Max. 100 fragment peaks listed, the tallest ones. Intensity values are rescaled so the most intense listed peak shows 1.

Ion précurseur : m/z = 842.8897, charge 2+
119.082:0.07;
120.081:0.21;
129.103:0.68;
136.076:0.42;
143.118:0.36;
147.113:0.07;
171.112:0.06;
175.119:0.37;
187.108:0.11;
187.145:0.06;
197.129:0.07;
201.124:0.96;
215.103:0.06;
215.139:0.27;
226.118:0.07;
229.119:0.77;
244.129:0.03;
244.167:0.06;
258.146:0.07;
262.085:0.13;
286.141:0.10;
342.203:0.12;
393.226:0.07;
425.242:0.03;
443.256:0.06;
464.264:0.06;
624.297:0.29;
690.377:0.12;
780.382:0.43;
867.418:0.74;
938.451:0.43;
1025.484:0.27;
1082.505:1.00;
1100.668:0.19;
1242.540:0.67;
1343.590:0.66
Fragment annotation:
- y1 +R, 175.119
- y3 +AF, 393.226
- y4 +A, 464.264
- y5 +C(cam), 624.297
- y7 +GV, 780.382
- y8 +S, 867.418
- y9 +A, 938.451
- y10 +S, 1025.484
- y11 +G, 1082.505
- y12 +C(cam), 1242.540
- y13 +T, 1343.590
- b2 +DL, 229.119
- b3 +I, 342.203
- b4 +T, 443.256
- b4-H2O, 425.242
- a2, 201.124
- int IT-CO, 187.145
- int IT-H2O, 197.129
- int IT, 215.139
- int SGV-H2O, 226.118
- int SGV, 244.129
- int TC(cam), 262.085
- immonium F, 120.081
Peptide call: DLITC(cam)GSASGVC(cam)AAFR, probability 99%
Mods: carbamidomethylation on C5 and carbamidomethylation on C12; Molecular formula: C69H113N21O24S2; Calculated mass: 1683.7709 Da; Explained intensity: 77%; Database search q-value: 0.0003; Order taken from the database: D1-L2, G10-V11, A14-F15

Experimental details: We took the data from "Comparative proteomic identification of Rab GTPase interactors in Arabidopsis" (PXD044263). The origin of the sample is Arabidopsis thaliana. Digestion protease: trypsin. Data acquired on Q Exactive.